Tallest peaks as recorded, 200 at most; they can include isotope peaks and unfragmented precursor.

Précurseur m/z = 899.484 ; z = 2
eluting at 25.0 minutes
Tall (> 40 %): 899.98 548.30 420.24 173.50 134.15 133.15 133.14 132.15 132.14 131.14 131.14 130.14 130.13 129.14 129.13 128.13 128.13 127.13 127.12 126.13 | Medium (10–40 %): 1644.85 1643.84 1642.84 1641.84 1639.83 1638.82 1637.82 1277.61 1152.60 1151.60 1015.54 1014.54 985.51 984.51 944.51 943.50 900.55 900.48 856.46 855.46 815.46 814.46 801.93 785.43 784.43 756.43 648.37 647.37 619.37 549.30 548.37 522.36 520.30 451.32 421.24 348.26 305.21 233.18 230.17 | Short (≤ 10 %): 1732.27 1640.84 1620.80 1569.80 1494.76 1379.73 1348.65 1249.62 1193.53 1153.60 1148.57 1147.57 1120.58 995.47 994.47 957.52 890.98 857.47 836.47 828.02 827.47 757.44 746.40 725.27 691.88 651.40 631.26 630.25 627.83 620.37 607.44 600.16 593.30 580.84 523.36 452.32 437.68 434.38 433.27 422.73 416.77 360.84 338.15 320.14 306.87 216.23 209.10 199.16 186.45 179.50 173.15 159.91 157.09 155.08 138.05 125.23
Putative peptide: (+304.21)-DQVHAEYEAK(+304.21) (secure, 99%)
Modifications: a TMTpro tag on the N-terminus and a TMTpro tag on K10
Molecular formula: C67[13C]14H126N16[15N]4O25
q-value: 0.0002
Peak assignments:
mz,ion
126.13,tag reporter
127.12,tag reporter
127.13,tag reporter
128.13,tag reporter
128.13,tag reporter
129.13,tag reporter
129.14,tag reporter
130.13,tag reporter
130.14,tag reporter
131.14,tag reporter
131.14,tag reporter
132.14,tag reporter
132.15,tag reporter
133.14,tag reporter
133.15,tag reporter
134.15,tag reporter
209.10,int. HA
305.21,tag ion
320.14,int. HAE-H2O
338.15,int. HAE
420.24,b1
421.24,b1 iso1
451.32,y1
452.32,y1 iso1
520.30,a2
522.36,y2
523.36,y2 iso1
548.30,b2
549.30,b2 iso1
619.37,a3
620.37,a3 iso1
647.37,b3
648.37,b3 iso1
651.40,y3
756.43,a4
757.44,a4 iso1
784.43,b4
785.43,b4 iso1
814.46,y4
815.46,y4 iso1
827.47,a5
855.46,b5
856.46,b5 iso1
857.47,b5 iso2
943.50,y5
944.51,y5 iso1
984.51,b6
1014.54,y6
1147.57,b7
1148.57,b7 iso1
1151.60,y7
1152.60,y7 iso1
1153.60,y7 iso2

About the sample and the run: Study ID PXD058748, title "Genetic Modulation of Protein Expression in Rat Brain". In terms of species, the sample is from Rattus norvegicus. Digestion: trypsin. These are HCD spectra acquired on Orbitrap Fusion.